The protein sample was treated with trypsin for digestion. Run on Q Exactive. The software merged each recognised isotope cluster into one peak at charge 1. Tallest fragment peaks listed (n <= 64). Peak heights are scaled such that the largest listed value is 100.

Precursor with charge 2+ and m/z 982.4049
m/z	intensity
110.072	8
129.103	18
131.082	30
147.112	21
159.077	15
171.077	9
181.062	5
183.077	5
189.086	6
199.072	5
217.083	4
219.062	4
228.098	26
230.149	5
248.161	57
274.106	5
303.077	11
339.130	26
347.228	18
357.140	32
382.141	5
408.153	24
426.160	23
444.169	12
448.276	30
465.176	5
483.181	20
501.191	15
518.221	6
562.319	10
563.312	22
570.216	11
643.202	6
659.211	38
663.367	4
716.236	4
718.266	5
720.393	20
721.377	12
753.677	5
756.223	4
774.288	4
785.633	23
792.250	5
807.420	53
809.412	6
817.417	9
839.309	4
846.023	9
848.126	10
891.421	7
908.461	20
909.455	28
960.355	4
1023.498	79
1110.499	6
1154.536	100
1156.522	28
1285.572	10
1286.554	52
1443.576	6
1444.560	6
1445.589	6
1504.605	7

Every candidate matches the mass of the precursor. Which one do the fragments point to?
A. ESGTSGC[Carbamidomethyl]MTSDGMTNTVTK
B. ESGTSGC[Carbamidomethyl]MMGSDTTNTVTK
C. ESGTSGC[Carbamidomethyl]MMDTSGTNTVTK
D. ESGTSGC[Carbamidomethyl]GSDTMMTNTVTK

The answer is ESGTSGC[Carbamidomethyl]MMDTSGTNTVTK, option C. Tally of matched b and y ions: 11 for A, 12 for B, 15 for C and 10 for D.

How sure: high
Interpreted peaks: 147.112 y1; 248.161 y2; 347.228 y3; 448.276 y4; 562.319 y5; 663.367 y6; 720.393 y7; 807.420 y8; 908.461 y9; 1023.498 y10; 1154.536 y11; 1285.572 y12; 1445.589 y13; 217.083 b2; 274.106 b3; 129.103 y1-H2O; 230.149 y2-H2O; 199.072 b2-H2O; 357.140 b4-H2O; 444.169 b5-H2O; 501.191 b6-H2O; 189.086 a2; 131.082 int(GT-CO); 159.077 int(GT)